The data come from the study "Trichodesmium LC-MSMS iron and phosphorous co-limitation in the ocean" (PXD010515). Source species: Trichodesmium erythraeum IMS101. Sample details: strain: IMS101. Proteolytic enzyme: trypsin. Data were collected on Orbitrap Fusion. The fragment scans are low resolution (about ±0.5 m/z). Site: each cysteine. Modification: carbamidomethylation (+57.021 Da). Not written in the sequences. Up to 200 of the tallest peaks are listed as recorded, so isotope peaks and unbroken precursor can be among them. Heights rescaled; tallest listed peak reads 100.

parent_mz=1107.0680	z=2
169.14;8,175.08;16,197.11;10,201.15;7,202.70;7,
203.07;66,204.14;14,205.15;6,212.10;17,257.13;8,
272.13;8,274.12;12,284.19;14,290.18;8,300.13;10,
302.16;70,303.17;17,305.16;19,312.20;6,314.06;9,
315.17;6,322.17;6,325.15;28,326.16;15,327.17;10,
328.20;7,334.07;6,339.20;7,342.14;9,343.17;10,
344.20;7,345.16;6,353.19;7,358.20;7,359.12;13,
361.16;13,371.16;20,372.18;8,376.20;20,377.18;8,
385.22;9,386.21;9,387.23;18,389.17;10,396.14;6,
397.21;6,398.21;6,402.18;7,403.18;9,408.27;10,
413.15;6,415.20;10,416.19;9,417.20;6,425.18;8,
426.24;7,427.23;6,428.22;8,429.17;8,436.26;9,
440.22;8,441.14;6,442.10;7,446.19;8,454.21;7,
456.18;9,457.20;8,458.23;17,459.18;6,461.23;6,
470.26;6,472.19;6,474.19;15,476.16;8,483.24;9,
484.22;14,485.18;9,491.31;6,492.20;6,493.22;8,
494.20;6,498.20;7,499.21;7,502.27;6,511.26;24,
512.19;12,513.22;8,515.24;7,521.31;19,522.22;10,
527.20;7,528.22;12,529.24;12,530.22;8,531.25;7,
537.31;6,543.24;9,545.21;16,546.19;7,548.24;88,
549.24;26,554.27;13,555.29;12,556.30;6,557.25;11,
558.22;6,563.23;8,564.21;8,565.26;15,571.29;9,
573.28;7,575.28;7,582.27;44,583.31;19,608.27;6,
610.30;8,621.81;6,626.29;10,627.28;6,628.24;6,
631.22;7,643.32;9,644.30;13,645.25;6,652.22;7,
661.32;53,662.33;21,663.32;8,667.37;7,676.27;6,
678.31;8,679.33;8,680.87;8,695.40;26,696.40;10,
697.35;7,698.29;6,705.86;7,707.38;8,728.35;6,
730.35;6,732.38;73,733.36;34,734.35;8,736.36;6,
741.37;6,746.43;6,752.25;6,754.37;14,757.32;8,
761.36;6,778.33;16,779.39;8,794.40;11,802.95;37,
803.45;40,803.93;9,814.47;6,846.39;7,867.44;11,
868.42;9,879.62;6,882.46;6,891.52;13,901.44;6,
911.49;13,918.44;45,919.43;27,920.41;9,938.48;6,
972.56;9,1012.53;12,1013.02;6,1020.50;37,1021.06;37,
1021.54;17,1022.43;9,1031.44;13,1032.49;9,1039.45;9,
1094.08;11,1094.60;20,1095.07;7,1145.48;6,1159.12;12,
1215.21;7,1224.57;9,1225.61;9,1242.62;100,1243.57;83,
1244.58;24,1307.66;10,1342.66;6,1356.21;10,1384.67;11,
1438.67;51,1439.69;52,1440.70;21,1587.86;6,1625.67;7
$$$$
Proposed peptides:
  MAVLSSGEPVPNLWAIGDATGK (0.99)
Mods: none | Chemical formula: C98H157N25O31S | Calculated mass: 2212.1198 Da | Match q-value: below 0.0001 | Measured neutral mass: 2212.121 Da
Fragment annotation:
- 1242.62: y12
- 548.24: y6
- 1243.57: y12 isotope
- 732.38: y8
- 302.16: b3
- 203.07: b2
- 661.32: y7
- 1439.69: y14 isotope
- 1438.67: y14
- 918.44: y9
- 733.36: y8 isotope
- 919.43: y9 isotope
- 549.24: y6 isotope
- 662.33: y7 isotope
- 376.20: y4
- 305.16: y3
- 387.23: a4
- 175.08: a2
- 474.19: y5-NH3 or a5
- 484.22: b5-H2O
- 204.14: y2
- 284.19: b3-H2O
- 644.30: y7-NH3
- 1031.44: y10
- 274.12: a3
- 415.20: b4
- 1225.61: y12-NH3
- 1032.49: y10 isotope
- 643.32: y7-H2O
- 1224.57: y12-H2O
- 571.29: b6-H2O
- 757.32: b8-H2O
- 573.28: y11 2+
- 358.20: y4-H2O
- 1145.48: y11
- 502.27: b5
- 645.25: y7-NH3 isotope
- 621.81: y12 2+
- 901.44: y9-NH3
- 491.31: y5
- 397.21: b4-H2O